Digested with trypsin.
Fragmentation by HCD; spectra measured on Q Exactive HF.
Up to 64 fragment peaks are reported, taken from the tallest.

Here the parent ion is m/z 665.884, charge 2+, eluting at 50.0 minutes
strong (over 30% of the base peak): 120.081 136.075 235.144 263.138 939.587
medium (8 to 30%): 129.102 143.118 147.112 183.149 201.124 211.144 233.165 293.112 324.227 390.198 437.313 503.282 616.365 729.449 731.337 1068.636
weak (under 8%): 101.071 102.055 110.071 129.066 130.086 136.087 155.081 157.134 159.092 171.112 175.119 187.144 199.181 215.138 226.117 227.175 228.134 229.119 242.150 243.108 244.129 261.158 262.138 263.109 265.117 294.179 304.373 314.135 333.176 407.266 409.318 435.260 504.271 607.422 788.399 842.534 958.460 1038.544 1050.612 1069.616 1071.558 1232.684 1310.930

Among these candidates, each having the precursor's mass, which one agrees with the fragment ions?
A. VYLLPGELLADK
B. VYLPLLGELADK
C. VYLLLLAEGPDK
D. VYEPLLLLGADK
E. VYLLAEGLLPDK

Which one? D, VYEPLLLLGADK.

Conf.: almost certain
Explained peaks: [(101.071, "internal GA-CO"), (102.055, "immonium E"), (129.066, "internal GA"), (129.102, "y1-H2O"), (130.086, "y1-NH3"), (136.075, "immonium Y"), (143.118, "internal LG-CO"), (147.112, "y1"), (171.112, "internal LG"), (183.149, "internal PL-CO"), (199.181, "internal LL-CO"), (211.144, "internal PL"), (227.175, "internal LL"), (235.144, "a2"), (242.150, "internal LGA"), (244.129, "y2-H2O"), (262.138, "y2"), (263.138, "b2"), (265.117, "internal YE-CO"), (293.112, "internal YE"), (324.227, "internal PLL"), (333.176, "y3"), (390.198, "y4"), (437.313, "internal PLLL"), (503.282, "y5"), (616.365, "y6"), (729.449, "y7"), (842.534, "y8"), (939.587, "y9"), (1050.612, "y10-H2O"), (1068.636, "y10")]